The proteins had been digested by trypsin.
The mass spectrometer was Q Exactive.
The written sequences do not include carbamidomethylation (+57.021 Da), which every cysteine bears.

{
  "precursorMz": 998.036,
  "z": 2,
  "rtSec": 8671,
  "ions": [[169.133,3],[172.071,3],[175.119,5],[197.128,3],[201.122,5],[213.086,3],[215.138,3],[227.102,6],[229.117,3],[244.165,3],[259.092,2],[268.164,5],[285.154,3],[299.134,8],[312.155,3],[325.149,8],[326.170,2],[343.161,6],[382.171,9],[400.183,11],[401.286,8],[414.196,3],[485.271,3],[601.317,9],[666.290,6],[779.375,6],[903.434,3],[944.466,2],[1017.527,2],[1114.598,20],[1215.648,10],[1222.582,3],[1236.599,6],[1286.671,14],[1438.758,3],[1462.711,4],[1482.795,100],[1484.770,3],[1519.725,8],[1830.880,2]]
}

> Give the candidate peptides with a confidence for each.
EVNGIPVATPEQLMDIIR [firm]

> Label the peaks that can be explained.
169.13 -> internal PV-CO, 172.07 -> internal NG, 175.12 -> y1, 197.13 -> internal PV, 201.12 -> a2, 227.10 -> internal PE, 229.12 -> b2, 268.16 -> internal GIP, 285.15 -> internal NGI, 325.15 -> b3-H2O, 343.16 -> b3, 382.17 -> b4-H2O, 400.18 -> b4, 401.29 -> y3, 1017.53 -> y8, 1114.60 -> y9, 1215.65 -> y10, 1286.67 -> y11, 1462.71 -> b14-NH3, 1482.80 -> y13

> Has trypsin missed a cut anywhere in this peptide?
No missed sites.

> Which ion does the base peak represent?
The signal at m/z 1482.795 is annotated y13: the last 13 residues (PVATPEQLMDIIR), charge 1+.